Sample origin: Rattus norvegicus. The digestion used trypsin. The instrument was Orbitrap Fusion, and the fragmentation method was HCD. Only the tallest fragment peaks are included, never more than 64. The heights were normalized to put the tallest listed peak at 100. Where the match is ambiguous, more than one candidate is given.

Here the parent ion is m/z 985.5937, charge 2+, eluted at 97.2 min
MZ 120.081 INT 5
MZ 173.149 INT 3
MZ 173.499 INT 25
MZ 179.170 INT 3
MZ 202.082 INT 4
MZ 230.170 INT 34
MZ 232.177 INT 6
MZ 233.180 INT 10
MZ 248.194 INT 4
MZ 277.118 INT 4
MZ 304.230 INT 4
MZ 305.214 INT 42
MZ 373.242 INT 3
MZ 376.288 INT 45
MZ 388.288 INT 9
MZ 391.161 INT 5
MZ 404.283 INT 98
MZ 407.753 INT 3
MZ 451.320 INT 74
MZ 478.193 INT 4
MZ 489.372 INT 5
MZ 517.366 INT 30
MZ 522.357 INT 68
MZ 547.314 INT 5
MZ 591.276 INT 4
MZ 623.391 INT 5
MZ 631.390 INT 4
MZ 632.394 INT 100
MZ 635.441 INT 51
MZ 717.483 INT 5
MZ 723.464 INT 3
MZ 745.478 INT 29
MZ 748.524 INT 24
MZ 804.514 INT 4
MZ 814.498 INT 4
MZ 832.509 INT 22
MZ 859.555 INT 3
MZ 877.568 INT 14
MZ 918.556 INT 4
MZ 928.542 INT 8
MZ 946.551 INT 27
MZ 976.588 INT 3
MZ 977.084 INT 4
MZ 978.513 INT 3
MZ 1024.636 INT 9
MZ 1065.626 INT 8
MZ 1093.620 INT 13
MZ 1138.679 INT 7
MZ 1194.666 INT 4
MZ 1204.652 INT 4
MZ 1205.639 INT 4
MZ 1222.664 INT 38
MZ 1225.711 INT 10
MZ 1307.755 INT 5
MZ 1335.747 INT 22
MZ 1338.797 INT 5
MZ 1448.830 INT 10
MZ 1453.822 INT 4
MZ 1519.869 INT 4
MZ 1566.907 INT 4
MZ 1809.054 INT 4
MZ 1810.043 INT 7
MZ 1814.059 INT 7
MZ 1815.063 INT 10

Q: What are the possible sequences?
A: [TMTpro]-VLDLSNFEILAK[TMTpro] (0.99)

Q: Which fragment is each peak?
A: 632.394: b3, 404.283: b1, 451.320: y1, 522.357: y2, 635.441: y3, 376.288: a1, 305.214: tag ion, 1222.664: b8, 517.366: b2, 745.478: b4, 946.551: b6, 748.524: y4, 1335.747: b9, 832.509: b5, 877.568: y5, 1093.620: b7, 1225.711: y8, 1448.830: b10, 1024.636: y6, 928.542: b6-H2O, 1065.626: a7, 1138.679: y7, 1338.797: y9, 120.081: imm F, 391.161: internal NFE, 489.372: a2, 1307.755: a9, 717.483: a4, 1566.907: y11, 977.084: prec-NH3²⁺, 1519.869: b11, 202.082: internal SN, 277.118: internal FE, 1453.822: y10, 1194.666: a8, 1204.652: b8-H2O, 814.498: b5-H2O, 918.556: a6, 478.193: internal SNFE, 1205.639: b8-NH3, 804.514: a5, 859.555: y5-H2O, 976.588: prec-H2O²⁺

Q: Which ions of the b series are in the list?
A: b1, b2, b3, b4, b5, b6, b7, b8, b9, b10 and b11.

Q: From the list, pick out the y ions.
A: y1, y2, y3, y4, y5, y6, y7, y8, y9, y10 and y11.